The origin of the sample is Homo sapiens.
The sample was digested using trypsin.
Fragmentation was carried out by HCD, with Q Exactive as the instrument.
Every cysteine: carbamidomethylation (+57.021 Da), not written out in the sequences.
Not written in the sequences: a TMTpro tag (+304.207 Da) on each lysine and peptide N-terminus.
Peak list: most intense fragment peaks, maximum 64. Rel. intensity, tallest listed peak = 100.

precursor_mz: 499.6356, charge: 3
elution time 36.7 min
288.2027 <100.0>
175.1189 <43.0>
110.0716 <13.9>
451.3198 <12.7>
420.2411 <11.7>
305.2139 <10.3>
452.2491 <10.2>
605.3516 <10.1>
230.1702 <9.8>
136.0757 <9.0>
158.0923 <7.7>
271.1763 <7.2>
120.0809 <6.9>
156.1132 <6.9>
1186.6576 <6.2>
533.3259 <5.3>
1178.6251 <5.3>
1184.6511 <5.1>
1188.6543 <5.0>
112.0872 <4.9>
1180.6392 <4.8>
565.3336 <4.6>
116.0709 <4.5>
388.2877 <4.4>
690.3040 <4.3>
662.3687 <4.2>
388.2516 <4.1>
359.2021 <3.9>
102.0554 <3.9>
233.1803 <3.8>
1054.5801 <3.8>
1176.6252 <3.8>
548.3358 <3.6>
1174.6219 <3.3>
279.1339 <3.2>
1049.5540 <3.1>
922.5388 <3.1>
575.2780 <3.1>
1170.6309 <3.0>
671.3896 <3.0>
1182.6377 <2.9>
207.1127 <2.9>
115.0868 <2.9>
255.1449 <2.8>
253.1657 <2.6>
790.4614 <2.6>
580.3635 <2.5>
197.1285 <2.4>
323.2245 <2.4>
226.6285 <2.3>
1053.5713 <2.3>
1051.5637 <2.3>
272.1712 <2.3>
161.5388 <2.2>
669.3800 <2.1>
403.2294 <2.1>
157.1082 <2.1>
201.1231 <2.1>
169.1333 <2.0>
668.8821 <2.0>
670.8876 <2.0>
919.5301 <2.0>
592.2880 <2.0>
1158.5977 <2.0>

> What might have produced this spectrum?
DLEKDIR [0.98]

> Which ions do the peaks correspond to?
288.2027 -> y2, 175.1189 -> y1, 420.2411 -> b1, 305.2139 -> cleaved tag, 605.3516 -> b5 2+, 158.0923 -> y1-NH3, 271.1763 -> y2-NH3, 533.3259 -> b2, 112.0872 -> imm(R-NH3), 662.3687 -> b3, 102.0554 -> imm(E), 548.3358 -> KD internal, 790.4614 -> LEKD internal, 403.2294 -> y3, 157.1082 -> y1-H2O

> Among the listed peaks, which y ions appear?
y1, y2 and y3.

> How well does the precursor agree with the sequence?
-0.4 ppm, based on a calculated m/z of 499.6358.